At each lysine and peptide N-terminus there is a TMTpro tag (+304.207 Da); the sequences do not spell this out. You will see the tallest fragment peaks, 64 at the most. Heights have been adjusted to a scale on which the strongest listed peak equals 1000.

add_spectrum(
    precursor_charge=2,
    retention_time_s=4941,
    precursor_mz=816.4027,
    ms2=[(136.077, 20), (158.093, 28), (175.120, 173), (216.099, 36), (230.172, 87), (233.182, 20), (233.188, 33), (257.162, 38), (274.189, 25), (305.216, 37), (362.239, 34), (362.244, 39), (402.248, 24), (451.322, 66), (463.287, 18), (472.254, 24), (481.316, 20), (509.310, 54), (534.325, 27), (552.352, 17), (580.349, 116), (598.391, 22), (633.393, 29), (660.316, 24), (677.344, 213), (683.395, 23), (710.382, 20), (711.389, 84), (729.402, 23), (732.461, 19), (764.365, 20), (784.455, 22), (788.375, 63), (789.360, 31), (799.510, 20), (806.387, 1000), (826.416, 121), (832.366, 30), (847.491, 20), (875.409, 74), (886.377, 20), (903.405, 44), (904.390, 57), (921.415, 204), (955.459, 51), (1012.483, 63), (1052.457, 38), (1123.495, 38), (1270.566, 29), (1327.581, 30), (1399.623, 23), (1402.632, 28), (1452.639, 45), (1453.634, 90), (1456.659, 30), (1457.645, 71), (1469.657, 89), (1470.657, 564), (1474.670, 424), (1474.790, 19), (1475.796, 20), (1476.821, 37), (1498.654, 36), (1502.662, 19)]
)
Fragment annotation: y(1)-NH3 at 158.093, y(1) at 175.120, int SQ at 216.099, y(2)-NH3 at 257.162, y(2) at 274.189, cleaved tag at 305.216, b(1) at 362.239, y(3) at 402.248, y(4)-NH3 at 472.254, a(2) at 481.316, b(2) at 509.310, a(3) at 552.352, b(3) at 580.349, y(6)-NH3 at 660.316, y(6) at 677.344, a(4) at 683.395, b(4) at 711.389, y(7)-H2O at 788.375, y(7)-NH3 at 789.360, y(7) at 806.387, b(5) at 826.416, y(8)-H2O at 903.405, y(8)-NH3 at 904.390, y(8) at 921.415, b(6) at 955.459, b(7) at 1012.483, y(9) at 1052.457, y(10) at 1123.495, y(11) at 1270.566
Likeliest peptide: GFAMDEGMSQVR
Est. probability: 0.99
Formula: C62[13C]7H111N17[15N]2O22S2
Matched intensity: 56%
Bond coverage: 10 of 11
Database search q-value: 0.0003
Observed mass: 1630.791 Da

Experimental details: This sample is of Mus musculus origin. The study examines how protein solubility in mouse cerebellum changes with age, profiling soluble and insoluble (insolubilome) tissue fractions. Samples were pooled in one 18-plex TMT set, and each run is one basic pH reverse phase fraction of that pooled mix. Conditions of this sample: run type: fraction series; material: cerebellum; fraction: 64. Protease used: trypsin. These are HCD spectra acquired on Orbitrap Exploris 480.